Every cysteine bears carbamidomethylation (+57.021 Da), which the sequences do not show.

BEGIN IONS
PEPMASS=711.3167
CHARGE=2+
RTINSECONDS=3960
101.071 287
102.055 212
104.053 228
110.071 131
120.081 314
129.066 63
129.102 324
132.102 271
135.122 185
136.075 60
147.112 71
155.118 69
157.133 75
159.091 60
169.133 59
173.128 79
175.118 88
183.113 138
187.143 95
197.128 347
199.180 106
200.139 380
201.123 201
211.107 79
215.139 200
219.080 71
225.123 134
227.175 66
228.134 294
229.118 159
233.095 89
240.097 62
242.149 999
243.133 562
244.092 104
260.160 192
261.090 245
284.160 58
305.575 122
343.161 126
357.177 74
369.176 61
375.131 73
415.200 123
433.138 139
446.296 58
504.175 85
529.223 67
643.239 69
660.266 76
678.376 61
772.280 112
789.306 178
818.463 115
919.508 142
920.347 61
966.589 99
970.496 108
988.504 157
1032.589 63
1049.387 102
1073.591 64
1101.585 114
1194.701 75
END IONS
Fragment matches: 132.102 (y1 +L), 260.160 (y2 +Q), 261.090 (b2 +ME), 433.138 (b4 +GD), 660.266 (b6 +LN), 789.306 (b7 +E), 920.347 (b8 +M), 1049.387 (b9 +E), 242.149 (y2-H2O), 243.133 (y2-NH3), 643.239 (b6-NH3), 772.280 (b7-NH3), 233.095 (a2), 343.161 (internal DLN), 357.177 (internal LNE), 375.131 (internal NEM), 504.175 (internal NEME), 101.071 (Q immonium), 102.055 (E immonium), 104.053 (M immonium)
What it could be:
* MEGDLNEMEIQL 99%
Elemental formula: C58H96N14O23S2; Monoisotopic mass: 1420.6214 Da; Precursor mass error: -1.8 ppm; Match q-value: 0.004; Neutral mass: 1420.619 Da

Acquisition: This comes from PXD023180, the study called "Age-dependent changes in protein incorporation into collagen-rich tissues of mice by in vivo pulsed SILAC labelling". Organism(s): Mus musculus. Sample conditions: treatment: pulsed SILAC heavy lysine diet. The sample was digested using trypsin. Dissociation method: HCD.